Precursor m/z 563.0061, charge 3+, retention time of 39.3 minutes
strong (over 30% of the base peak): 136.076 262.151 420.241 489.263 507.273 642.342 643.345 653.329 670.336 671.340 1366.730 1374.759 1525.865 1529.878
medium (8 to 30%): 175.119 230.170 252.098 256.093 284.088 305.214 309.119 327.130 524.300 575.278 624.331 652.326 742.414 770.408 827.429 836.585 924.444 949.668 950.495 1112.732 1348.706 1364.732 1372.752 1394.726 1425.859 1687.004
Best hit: [TMTpro]-K[TMTpro]VIYPTDSR - 99%
Modifications: a TMTpro tag on the N-terminus and a TMTpro tag on K1 | Formula: C64[13C]14H129N15[15N]4O21 | Protein: Choline transporter-like protein 2 (Slc44a2, B4F795) | Protein's organism: Rattus norvegicus | Order taken from the database: P5-D7
Identified fragments: 136.076 (immonium Y); 175.119 (y1); 262.151 (y2); 305.214 (whole tag); 575.278 (y5); 836.585 (b2); 949.668 (b3); 950.495 (y8); 1112.732 (b4); 1425.859 (b7); 1687.004 (parent)

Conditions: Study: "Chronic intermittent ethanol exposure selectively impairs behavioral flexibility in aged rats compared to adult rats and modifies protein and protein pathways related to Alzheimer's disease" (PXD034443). Source species: Rattus norvegicus. Sample conditions: material: hippocampus; time: aged (70 weeks old at start); tmt mix: ethanol gavage and water gavage rats; fraction: 13. Digestion was done with trypsin. Tandem mass spectra were obtained on Q Exactive HF.